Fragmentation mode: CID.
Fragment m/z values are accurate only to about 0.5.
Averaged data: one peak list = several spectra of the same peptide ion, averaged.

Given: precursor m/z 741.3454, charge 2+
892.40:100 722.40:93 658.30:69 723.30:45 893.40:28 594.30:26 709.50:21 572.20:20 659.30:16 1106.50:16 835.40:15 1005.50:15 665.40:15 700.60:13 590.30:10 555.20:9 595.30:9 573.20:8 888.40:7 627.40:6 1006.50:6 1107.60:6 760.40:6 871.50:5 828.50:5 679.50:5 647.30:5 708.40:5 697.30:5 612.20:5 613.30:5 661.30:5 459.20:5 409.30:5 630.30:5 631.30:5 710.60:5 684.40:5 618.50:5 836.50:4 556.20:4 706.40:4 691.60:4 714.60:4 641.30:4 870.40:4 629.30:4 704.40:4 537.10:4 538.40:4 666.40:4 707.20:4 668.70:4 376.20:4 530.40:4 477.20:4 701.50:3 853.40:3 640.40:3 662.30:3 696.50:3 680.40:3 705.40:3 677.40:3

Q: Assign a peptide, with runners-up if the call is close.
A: NNM[Oxidation]TIGIGAGQM[Oxidation]SR 0.99

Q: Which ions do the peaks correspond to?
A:
376.20  b3
459.20  b4-H2O
477.20  b4
572.20  b5-H2O
590.30  b5
594.30  y5
595.30  y5 13C
629.30  b6-H2O
630.30  b6-NH3
665.40  y6
666.40  y6 13C
704.40  y7-H2O
722.40  y7
723.30  y7 13C
760.40  b7
835.40  y8
836.50  y8 13C
870.40  b9-H2O
871.50  b9-NH3
888.40  b9
892.40  y9
893.40  y9 13C
1005.50  y10
1006.50  y10 13C
1106.50  y11
1107.60  y11 13C

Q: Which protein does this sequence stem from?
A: Bifunctional purine biosynthesis protein PurH (purH, P15639), residues 437 to 450.

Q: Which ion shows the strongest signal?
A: Peak at m/z 892.40, assigned y9: the last 9 residues (GIGAGQMSR), charge 1+.

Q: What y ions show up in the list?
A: y5, y6, y7, y8, y9, y10 and y11.

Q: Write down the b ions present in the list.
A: b3, b4, b5, b7 and b9.